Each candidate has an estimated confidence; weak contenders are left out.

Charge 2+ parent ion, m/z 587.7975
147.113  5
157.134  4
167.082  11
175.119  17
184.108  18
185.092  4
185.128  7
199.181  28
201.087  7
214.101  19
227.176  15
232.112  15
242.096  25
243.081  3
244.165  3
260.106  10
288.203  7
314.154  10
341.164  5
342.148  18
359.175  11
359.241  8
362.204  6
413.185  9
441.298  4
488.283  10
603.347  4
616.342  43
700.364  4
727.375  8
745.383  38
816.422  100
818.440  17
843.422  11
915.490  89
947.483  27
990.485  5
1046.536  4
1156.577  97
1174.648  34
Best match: QMVAEQEAIR (99%)
Mass error: -0.6 ppm | Share of listed intensity explained: 57% | Bonds covered: 9 of 9 | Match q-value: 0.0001 | From protein: Interferon-inducible protein AIM2 (Aim2, Q91VJ1) | Location: 143-152 | Species: Mus musculus | Precursor neutral mass: 1173.580 Da | Residues the ladder does not order: none
Annotated peaks: 816.422: y7; 915.490: y8; 616.342: y5; 745.383: y6; 242.096: b2-H2O; 342.148: b3-NH3; 175.119: y1; 232.112: a2; 359.175: b3; 260.106: b2; 488.283: y4; 413.185: b4-NH3; 359.241: y3; 727.375: y6-H2O; 288.203: y2; 201.087: int. AE; 185.128: int. AI; 341.164: b3-H2O; 157.134: int. AI-CO; 1046.536: y9; 243.081: b2-NH3

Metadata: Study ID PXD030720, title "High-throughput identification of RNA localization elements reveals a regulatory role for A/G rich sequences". The sample was prepared from Mus musculus. The proteins underwent trypsin digestion. The peptides were measured on Q Exactive HF. Note that fragments of known charge are reported as if singly charged.